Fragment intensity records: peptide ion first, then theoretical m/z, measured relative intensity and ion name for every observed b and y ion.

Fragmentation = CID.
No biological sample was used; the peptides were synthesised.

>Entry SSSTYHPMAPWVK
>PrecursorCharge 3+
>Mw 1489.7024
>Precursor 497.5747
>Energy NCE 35
  ProductMz Rel. Int. %  Annotation
    147.113           1          y1
    175.071           4          b2
    246.181           1          y2
    262.103           1          b3
    265.160           1        y4^2
    363.151           1          b4
    366.199           1        y6^2
    414.725           8        y7^2
    446.187           1        b8^2
    481.705           3        b9^2
    483.255           1        y8^2
    526.214           1          b5
    529.313           1          y4
    530.232           1       b10^2
    564.787           9        y9^2
    600.350           1          y5
    615.310          15       y10^2
    623.271           1       b11^2
    658.826         100       y11^2
    663.273           2          b6
    672.806           1       b12^2
    702.342           6       y12^2
    731.391           1          y6
    760.326           1          b7
    828.444           2          y7
    891.367           1          b8
    962.404           1          b9
    965.503           1          y8
   1245.536           1         b11

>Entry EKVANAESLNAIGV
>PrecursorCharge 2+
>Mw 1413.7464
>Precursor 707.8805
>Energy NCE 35
  ProductMz Rel. Int. %  Annotation
    258.145           5          b2
    288.192          11          y3
    357.213           4          b3
    359.229           4          y4
    415.206           1        b8^2
    428.250           7          b4
    471.748           3        b9^2
    473.272           8          y5
    528.770           8       b10^2
    542.293          13          b5
    564.288          28       b11^2
    586.356           9          y6
    613.330          20          b6
    620.830         100       b12^2
    643.359           4       y13^2
    649.341          25       b13^2
    673.388          18          y7
    742.373          22          b7
    802.430          11          y8
    829.405           5          b8
    873.468           8          y9
    942.489          24          b9
    987.511           9         y10
   1056.532          13         b10
   1058.548           7         y11
   1127.569          43         b11
   1157.616           4         y12
   1240.653          14         b12
   1297.675           1         b13

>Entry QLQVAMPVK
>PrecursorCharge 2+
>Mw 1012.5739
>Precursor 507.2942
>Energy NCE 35
  ProductMz Rel. Int. %  Annotation
    147.113           3          y1
    237.641           1        y4^2
    242.150          12          b2
    246.181           1          y2
    273.159           1        y5^2
    343.234          61          y3
    370.208           7          b3
    386.723          10        y7^2
    443.265           3        y8^2
    469.277           5          b4
    474.274          69          y4
    540.314           8          b5
    545.312         100          y5
    644.380          40          y6
    671.354          10          b6
    768.407           1          b7
    772.439          34          y7
    867.476           4          b8
    885.523           1          y8

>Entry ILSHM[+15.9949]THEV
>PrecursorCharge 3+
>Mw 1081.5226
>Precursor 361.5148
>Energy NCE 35
  ProductMz Rel. Int. %  Annotation
    118.086           1          y1
    226.137           2        b4^2
    227.175          15          b2
    243.121           1        y4^2
    247.129           1          y2
    299.655           1        b5^2
    314.207           1          b3
    316.639           3        y5^2
    350.178           5        b6^2
    384.188           1          y3
    385.169           3        y6^2
    418.708           3        b7^2
    428.685         100        y7^2
    451.266           1          b4
    483.229           4        b8^2
    485.227          57        y8^2
    485.235          57          y4
    632.271           2          y5
    699.349           1          b6
    769.330           1          y6
    856.362           1          y7

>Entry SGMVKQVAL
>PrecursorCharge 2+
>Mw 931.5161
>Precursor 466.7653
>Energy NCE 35
  ProductMz Rel. Int. %  Annotation
    132.102           2          y1
    145.061           1          b2
    203.139          26          y2
    252.136           1        b5^2
    276.101          15          b3
    302.207           3          y3
    316.165           1        b6^2
    329.218           2        y6^2
    365.699          12        b7^2
    375.170          28          b4
    394.739          23        y7^2
    401.218         100        b8^2
    423.249           4        y8^2
    430.266           5          y4
    503.265           2          b5
    558.361          39          y5
    631.323           7          b6
    657.429          29          y6
    730.392          62          b7
    788.470           2          y7
    801.429          96          b8
    845.491           1          y8

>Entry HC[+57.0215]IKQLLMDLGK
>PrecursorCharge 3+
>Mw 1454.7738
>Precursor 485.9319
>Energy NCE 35
  ProductMz Rel. Int. %  Annotation
    147.113           8          y1
    159.113           2        y3^2
    204.134           8          y2
    206.094           1        b3^2
    270.142           6        b4^2
    282.147           5        y5^2
    298.097          22          b2
    317.218          56          y3
    334.171          11        b5^2
    338.689           5        y6^2
    390.713          21        b6^2
    395.231           9        y7^2
    411.181          27          b3
    432.245          18          y4
    447.255          20        b7^2
    459.260          23        y8^2
    512.775           6        b8^2
    523.307           5        y9^2
    539.276          24          b4
    563.286          47          y5
    570.289         100        b9^2
    579.849          19       y10^2
    626.831           8       b10^2
    655.341          12       b11^2
    659.865          46       y11^2
    667.334           3          b5
    676.370          42          y6
    780.419           3          b6
    789.454          24          y7
    893.503           1          b7
    917.512           3          y8
   1045.607           1          y9

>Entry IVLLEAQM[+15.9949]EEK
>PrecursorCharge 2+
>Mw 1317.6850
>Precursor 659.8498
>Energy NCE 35
  ProductMz Rel. Int. %  Annotation
    213.160          20          b2
    276.155           7          y2
    326.244          43          b3
    376.168           4        y6^2
    405.198           9          y3
    439.328          22          b4
    497.232           6        y8^2
    552.233          22          y4
    553.774          78        y9^2
    568.370          28          b5
    639.408          30          b6
    680.292          24          y5
    751.329          57          y6
    767.466          12          b7
    880.372          76          y7
    914.502          12          b8
    993.456          48          y8
   1043.544          15          b9
   1106.540          57          y9
   1172.587         100         b10
   1205.608           1         y10

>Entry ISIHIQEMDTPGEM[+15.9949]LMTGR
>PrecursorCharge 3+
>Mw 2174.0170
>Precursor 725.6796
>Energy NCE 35
  ProductMz Rel. Int. %  Annotation
    226.137           1        b4^2
    232.140           3          y2
    289.160           1        y5^2
    314.207           1          b3
    333.188          13          y3
    346.708           1        b6^2
    362.678           3        y6^2
    411.229           2        b7^2
    427.199           1        y7^2
    451.266           3          b4
    455.710           2        y8^2
    464.229          18          y4
    476.750           4        b8^2
    504.236         100        y9^2
    534.263           9        b9^2
    554.760          23       y10^2
    564.350           6          b5
    577.313          15          y5
    584.787          33       b10^2
    612.273           8       y11^2
    633.313           8       b11^2
    677.794           5       y12^2
    692.409          13          b6
    742.315           3       y13^2
    799.863           8       b14^2
    806.344           4       y14^2
    821.452           9          b7
    853.391           5          y7
    856.405          12       b15^2
    862.886           4       y15^2
    910.412          13          y8
    921.925          22       b16^2
    931.416           3       y16^2
    952.492           7          b8
    972.449           7       b17^2
    987.958           2       y17^2
   1000.960           4       b18^2
   1007.465          37          y9
   1031.474           1       y18^2
   1067.519          14          b9
   1108.513           5         y10
   1168.567          40         b10
   1223.539           2         y11
   1265.620           1         b11
   1322.641           2         b12
   1451.683           1         b13
   1483.623           1         y13